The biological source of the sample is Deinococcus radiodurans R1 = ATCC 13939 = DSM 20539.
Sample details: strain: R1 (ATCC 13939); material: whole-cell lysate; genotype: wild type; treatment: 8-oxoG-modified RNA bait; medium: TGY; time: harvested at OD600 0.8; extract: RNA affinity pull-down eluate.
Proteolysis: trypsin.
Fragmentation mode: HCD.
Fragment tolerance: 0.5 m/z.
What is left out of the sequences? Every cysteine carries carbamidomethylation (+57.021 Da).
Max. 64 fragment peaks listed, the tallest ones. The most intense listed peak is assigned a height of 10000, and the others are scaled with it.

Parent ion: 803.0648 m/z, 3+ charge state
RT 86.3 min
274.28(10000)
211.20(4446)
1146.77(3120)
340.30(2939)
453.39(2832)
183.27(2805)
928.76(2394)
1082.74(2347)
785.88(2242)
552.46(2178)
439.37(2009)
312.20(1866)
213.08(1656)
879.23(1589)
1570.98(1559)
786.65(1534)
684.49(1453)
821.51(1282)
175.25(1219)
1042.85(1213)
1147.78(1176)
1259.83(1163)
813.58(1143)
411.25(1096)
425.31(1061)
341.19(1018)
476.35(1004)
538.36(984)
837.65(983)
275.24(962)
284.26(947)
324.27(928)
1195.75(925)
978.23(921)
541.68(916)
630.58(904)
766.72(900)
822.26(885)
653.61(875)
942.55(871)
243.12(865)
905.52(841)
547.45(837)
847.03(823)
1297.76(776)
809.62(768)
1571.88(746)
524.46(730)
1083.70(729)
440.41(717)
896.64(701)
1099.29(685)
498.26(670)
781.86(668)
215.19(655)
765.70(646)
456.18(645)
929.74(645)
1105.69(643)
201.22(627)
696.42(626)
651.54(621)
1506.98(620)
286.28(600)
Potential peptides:
#1 LPIEVVDAPDVIGM[Oxidation]EEHASDVR, near certain, 99%
Modifications: oxidation on M14
Theoretical neutral mass: 2406.1737 Da
Precursor error: -0.5 ppm
Backbone bonds with an ion: 17 of 21
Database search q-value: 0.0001
Source protein: Phosphate acyltransferase (plsX, Q46578)
Protein's organism: Deinococcus radiodurans
Measured neutral mass: 2406.173 Da
Order not shown by the fragments: P9-V11, G13-M14, S19-D20
Explained peaks: 175.25 is y1, 183.27 is a2, 211.20 is b2, 274.28 is y2, 324.27 is b3, 453.39 is b4, 476.35 is y4, 547.45 is y5, 552.46 is b5, 630.58 is y11^2+, 651.54 is b6, 684.49 is y6, 765.70 is y21^3+, 785.88 is y14^2+, 809.62 is a8, 813.58 is y7, 821.51 is y15^2+, 837.65 is b8, 879.23 is y16^2+, 928.76 is y17^2+, 942.55 is y8, 978.23 is y18^2+, 1042.85 is y19^2+, 1099.29 is y20^2+, 1146.77 is y10, 1259.83 is y11, 1570.98 is y14, 1571.88 is y14 isotope